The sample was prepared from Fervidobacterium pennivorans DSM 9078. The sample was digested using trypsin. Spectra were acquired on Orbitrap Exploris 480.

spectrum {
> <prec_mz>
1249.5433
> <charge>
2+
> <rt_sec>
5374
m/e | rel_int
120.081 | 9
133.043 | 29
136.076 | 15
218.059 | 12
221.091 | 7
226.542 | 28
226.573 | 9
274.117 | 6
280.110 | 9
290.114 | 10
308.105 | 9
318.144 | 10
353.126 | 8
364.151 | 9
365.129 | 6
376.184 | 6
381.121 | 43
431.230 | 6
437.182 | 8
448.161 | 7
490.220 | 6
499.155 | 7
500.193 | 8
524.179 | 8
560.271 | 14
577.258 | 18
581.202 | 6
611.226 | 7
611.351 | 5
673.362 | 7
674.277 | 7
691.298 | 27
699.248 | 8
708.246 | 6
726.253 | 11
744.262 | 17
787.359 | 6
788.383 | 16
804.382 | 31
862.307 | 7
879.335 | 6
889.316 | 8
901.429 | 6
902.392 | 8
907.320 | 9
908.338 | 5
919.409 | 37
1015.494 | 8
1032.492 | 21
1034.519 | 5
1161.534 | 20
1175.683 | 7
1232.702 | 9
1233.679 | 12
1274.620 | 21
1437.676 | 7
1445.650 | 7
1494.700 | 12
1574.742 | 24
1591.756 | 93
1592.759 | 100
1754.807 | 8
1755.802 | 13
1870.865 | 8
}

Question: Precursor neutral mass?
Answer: Neutral mass = 2 × (m/z − 1.00728) = 2497.072 Da.

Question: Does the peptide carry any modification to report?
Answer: Yes, the peptide is modified: carbamidomethylation on C3.

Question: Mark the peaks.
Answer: 376.184: y3 +NDK | 490.220: y4 +N | 577.258: y5 +S | 691.298: y6 +N | 804.382: y7 +L | 919.409: y8 +D | 1032.492: y9 +I | 1161.534: y10 +E | 1274.620: y11 +L | 1437.676: y12 +Y | 1494.700: y13 +G | 1591.756: y14 +P | 1754.807: y15 +Y | 221.091: b2 +YG | 381.121: b3 +C[+57.0215] | 744.262: b6 +FTD | 907.320: b7 +Y | 674.277: y6-NH3 | 787.359: y7-NH3 | 1574.742: y14-NH3 | 611.226: b5-H2O | 726.253: b6-H2O | 889.316: b7-H2O | 353.126: a3 | 879.335: a7 | 218.059: GC[+57.0215] internal | 280.110: C[+57.0215]F-CO internal | 308.105: C[+57.0215]F internal | 318.144: YPG internal | 364.151: FTD internal | 365.129: GC[+57.0215]F internal | 431.230: PGYL internal | 524.179: C[+57.0215]FTD internal | 560.271: PGYLE internal | 120.081: F immonium | 133.043: C(cam) immonium | 136.076: Y immonium | 1592.759: y14 iso1 | 1755.802: y15 iso1

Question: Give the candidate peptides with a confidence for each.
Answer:
* YGC[+57.0215]FTDYPGYLEIDLNSNNDK (very strong)

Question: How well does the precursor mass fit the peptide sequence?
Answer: Error -0.9 ppm vs. calculated m/z 1249.5445.

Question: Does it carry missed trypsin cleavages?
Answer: There are none.

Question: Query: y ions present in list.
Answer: y3, y4, y5, y6, y7, y8, y9, y10, y11, y12, y13, y14 and y15.

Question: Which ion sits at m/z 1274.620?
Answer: That's y11 at m/z 1274.620, in other words the last 11 residues (LEIDLNSNNDK), charge 1+.